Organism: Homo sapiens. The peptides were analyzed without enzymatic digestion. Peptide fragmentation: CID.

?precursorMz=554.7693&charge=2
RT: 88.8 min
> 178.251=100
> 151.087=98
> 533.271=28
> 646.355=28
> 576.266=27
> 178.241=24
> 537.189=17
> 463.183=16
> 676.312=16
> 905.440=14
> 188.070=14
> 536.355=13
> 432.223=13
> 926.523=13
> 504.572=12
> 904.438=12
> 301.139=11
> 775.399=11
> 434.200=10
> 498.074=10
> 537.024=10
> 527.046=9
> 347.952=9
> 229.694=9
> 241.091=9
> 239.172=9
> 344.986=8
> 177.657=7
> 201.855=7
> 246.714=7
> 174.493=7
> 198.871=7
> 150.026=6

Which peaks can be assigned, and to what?
mz,ion
432.223,b4
463.183,y3
533.271,b5
576.266,y4
646.355,b6
775.399,b7
904.438,b8

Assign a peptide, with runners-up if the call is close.
- AVNFTLEEW (almost certain)

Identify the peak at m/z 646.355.
m/z 646.355 is b6: the first 6 residues (AVNFTL), charge 1+.